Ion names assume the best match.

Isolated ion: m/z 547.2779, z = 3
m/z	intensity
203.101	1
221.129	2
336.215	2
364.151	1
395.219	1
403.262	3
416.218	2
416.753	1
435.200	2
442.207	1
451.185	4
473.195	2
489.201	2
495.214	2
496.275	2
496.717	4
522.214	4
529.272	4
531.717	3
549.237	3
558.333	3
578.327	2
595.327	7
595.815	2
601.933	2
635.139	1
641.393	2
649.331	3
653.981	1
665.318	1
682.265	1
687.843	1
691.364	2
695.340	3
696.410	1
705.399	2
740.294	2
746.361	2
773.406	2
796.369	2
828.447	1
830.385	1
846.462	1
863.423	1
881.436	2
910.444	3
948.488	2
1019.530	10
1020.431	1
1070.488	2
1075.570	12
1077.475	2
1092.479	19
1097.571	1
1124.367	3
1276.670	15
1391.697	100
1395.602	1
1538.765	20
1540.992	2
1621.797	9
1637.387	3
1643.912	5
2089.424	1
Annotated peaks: y5 691.36, y7 948.49, y8 1019.53, y10²⁺ 595.33, y11 1276.67, y12 1391.70, y13 1538.77, b3 364.15, b4 451.19, b5 522.21, y12-NH3²⁺ 687.84, a2 221.13
ID: TFDSAVAK[Carboxymethyl]ALEHHR [70%]

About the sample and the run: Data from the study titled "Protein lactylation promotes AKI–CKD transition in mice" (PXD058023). Sample species: Mus musculus. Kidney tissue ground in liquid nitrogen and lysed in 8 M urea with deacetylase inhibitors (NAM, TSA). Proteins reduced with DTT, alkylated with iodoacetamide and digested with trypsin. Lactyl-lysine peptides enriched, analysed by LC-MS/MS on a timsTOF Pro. Conditions of this sample: material: kidney. enzyme=trypsin. The mass spectrometer used for acquisition was timsTOF Pro. Peaks come from MaxQuant's processed lists, in which most multiply charged fragments are given as 1+.